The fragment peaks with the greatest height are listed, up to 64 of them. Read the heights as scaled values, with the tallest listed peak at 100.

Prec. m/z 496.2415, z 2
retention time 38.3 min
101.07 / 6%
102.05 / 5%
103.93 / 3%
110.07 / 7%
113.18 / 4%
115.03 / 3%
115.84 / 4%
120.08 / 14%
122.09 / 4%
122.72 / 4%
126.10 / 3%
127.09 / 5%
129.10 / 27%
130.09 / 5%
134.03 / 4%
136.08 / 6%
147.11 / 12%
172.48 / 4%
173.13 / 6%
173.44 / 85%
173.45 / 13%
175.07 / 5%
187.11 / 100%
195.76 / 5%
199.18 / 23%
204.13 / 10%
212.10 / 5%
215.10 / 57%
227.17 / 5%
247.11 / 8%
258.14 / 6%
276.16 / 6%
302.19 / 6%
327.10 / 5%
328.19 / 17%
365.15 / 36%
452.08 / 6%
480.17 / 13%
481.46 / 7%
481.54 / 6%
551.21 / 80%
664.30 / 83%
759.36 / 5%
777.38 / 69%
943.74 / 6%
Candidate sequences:
1. DVIIADC(cm)GK (99%)
Modified residues: carboxymethylation on C7
Elemental formula: C41H70N10O16S
Share of listed intensity explained: 68%
Backbone bonds with an ion: 7 of 8
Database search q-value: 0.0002
From protein: Peptidyl-prolyl cis-trans isomerase B (PPIB, P23284)
Organism: Homo sapiens
Observed mass: 990.468 Da
Order not shown by the fragments: D1-V2
Peak annotations: y1-18 = 129.10, y1-17 = 130.09, y1 = 147.11, a2 = 187.11, int. II-28 = 199.18, y2 = 204.13, b2 = 215.10, int. II = 227.17, b3 = 328.19, y3 = 365.15, y4 = 480.17, y5 = 551.21, y6 = 664.30, y7 = 777.38

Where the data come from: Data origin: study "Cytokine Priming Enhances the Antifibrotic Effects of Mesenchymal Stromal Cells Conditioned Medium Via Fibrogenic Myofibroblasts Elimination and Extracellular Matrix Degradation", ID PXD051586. The sample material stems from Homo sapiens. The sample: strain: adipose-derived mesenchymal stromal cells; material: conditioned medium; treatment: none (resting); extract: proteins retained on 3 kDa filter. The digest was prepared with trypsin. The mass spectrometer was Orbitrap Fusion.